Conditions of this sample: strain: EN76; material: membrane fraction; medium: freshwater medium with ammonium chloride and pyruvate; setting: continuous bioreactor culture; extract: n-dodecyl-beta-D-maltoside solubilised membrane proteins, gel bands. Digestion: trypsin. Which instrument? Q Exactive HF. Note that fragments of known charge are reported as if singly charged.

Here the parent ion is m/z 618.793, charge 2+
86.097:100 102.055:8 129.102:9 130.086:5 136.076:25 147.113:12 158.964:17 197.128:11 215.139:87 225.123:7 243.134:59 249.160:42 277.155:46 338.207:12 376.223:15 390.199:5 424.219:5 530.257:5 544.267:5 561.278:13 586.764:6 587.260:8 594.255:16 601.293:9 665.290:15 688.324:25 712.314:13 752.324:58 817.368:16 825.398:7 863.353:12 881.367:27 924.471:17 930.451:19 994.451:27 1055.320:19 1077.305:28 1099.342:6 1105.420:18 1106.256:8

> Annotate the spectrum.
y1 +K 147.113 | y3 +QD 390.199 | y5 +GM(+15.99) 594.255 | y6 +A 665.290 | y7 +S 752.324 | y8 +E 881.367 | y9 +L 994.451 | b2 +EI 243.134 | y1-H2O 129.102 | y1-NH3 130.086 | y5-CH4SO 530.257 | y6-CH4SO 601.293 | y7-CH4SO 688.324 | y8-CH4SO 817.368 | y8-H2O 863.353 | y9-CH4SO 930.451 | b2-H2O 225.123 | b3-H2O 338.207 | a1 102.055 | a2 215.139 | immonium L/I 86.097

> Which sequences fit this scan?
EILESAGM(+15.99)QDK [0.99]

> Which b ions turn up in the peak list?
b2.

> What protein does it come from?
Putative pre-mRNA processing ribonucleoprotein, snoRNA-binding domain (NVIE_017460, A0A060HHE1), residues 199 to 209.